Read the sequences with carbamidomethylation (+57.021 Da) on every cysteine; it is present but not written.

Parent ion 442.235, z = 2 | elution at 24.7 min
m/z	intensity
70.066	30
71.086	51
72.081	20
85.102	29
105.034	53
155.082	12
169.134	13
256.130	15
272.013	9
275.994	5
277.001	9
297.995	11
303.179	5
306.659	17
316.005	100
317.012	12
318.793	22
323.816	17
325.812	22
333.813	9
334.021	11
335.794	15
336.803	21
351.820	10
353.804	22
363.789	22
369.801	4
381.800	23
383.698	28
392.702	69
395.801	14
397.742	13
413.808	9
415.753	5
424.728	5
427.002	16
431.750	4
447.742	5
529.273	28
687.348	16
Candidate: VPGTPEQR
Conf.: 98%
Modifications: none
Formula: C37H62N12O13
Explained intensity: 30%
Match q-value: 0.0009
What each peak is: 303.18 is y2 | 529.27 is y4 | 687.35 is y6 | 392.70 is y7²⁺ | 256.13 is y4-H2O²⁺ | 306.66 is y5-H2O²⁺ | 383.70 is y7-H2O²⁺ | 169.13 is a2 | 70.07 is imm P | 72.08 is imm V

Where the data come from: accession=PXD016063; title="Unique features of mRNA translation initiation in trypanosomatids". Species in the dataset: Leishmania tarentolae and Trypanosoma cruzi strain CL Brener. enzyme=trypsin. Analysis was carried out on Q Exactive.